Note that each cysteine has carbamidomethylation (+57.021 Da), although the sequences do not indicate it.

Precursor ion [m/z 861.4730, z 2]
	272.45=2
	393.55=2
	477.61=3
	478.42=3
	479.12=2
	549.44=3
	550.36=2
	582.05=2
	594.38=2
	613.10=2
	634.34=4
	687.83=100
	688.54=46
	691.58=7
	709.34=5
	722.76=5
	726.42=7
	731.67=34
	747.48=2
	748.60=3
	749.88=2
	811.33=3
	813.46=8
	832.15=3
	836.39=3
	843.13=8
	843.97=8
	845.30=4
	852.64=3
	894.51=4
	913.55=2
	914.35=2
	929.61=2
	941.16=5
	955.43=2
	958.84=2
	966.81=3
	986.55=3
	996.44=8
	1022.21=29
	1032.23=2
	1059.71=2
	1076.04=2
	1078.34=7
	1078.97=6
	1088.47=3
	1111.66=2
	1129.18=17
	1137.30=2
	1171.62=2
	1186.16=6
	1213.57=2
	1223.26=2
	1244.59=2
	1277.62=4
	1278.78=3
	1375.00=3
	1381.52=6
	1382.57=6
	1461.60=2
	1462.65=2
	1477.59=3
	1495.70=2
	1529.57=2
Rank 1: FLSPPALQGYVAW(+3.99)LR (prob. 0.85)
Chemical formula: C83H124N20O20; Calculated mass: 1720.9301 Da; Cleavages seen: 7 of 14; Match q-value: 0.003; Protein's organism: Homo sapiens; Measured neutral mass: 1720.931 Da
Assignments: 478.42 -> y3, 549.44 -> y4, 811.33 -> y6, 996.44 -> y8, 1277.62 -> y11, 687.83 -> y12²⁺, 731.67 -> y13²⁺, 726.42 -> b7, 1244.59 -> b12, 836.39 -> b8-H2O, 894.51 -> b9-NH3, 852.64 -> p-H2O²⁺, 1278.78 -> y11 13C

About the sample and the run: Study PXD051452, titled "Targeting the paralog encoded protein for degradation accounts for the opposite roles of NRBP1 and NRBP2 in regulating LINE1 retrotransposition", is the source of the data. The sample analysed here came from Homo sapiens. Sample details: strain: MCF-7; material: cells; extract: immunoprecipitate, in-gel trypsin digest. Digestion: trypsin. Low-resolution MS/MS; allow 0.5 m/z on fragment masses.